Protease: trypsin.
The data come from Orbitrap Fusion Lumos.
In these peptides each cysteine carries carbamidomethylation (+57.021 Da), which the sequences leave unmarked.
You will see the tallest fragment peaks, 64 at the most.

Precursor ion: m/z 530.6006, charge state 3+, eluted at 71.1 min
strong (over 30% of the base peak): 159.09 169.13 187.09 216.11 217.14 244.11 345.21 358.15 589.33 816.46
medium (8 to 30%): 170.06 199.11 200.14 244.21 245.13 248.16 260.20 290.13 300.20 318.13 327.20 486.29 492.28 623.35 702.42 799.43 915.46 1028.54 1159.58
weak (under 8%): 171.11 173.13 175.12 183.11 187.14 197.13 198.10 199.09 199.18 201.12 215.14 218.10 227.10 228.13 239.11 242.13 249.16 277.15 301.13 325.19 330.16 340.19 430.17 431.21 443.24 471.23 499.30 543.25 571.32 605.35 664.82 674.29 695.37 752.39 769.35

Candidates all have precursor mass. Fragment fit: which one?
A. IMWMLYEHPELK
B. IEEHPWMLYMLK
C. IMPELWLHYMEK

A. b and y ions that find a matching peak: 9 for A, 1 for B and 2 for C.

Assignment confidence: 0.99
Ions assigned: 260.20 [y2]; 486.29 [y4]; 623.35 [y5]; 752.39 [y6]; 915.46 [y7]; 1028.54 [y8]; 1159.58 [y9]; 245.13 [b2]; 431.21 [b3]; 664.82 [y10-NH3 2+]; 217.14 [a2]; 340.19 [PEL internal]; 430.17 [YEH internal]; 543.25 [LYEH internal]; 159.09 [imm(W)]
Apparently also in the isolation window: GWNLPFPTK/2 at m/z 530.29, with 244.11 [b2]; 248.16 [y2]; 345.21 [y3]; 358.15 [b3]; 471.23 [b4]; 492.28 [y4]; 589.33 [y5]; 702.42 [y6]; 816.46 [y7]